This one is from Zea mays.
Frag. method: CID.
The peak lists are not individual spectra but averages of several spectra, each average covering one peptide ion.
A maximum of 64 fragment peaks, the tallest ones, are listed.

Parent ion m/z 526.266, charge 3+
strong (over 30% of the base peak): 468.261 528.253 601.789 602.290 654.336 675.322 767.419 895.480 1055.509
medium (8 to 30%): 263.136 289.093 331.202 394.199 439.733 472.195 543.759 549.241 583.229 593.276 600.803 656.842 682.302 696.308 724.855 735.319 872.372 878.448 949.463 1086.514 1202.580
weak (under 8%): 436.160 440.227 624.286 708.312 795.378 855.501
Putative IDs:
* GAVFFC[+57.0215]QLWHVGR, probability 99%
Modifications: carbamidomethylation on C6
Formula: C74H105N21O16S
Order taken from the database: G1-A2, V11-R13
Peaks accounted for: [(331.202, "y3"), (468.261, "y4"), (654.336, "y5"), (767.419, "y6"), (895.480, "y7"), (1055.509, "y8"), (528.253, "y8(2+)"), (1202.580, "y9"), (601.789, "y9(2+)"), (675.322, "y10(2+)"), (724.855, "y11(2+)"), (682.302, "b6"), (878.448, "y7-NH3"), (439.733, "y7-NH3(2+)"), (593.276, "y9-NH3(2+)"), (289.093, "int C[+57.0215]Q"), (436.160, "int FC[+57.0215]Q"), (549.241, "int FC[+57.0215]QL"), (583.229, "int FFC[+57.0215]Q"), (440.227, "y7-NH3(2+) 13C"), (602.290, "y9(2+) 13C")]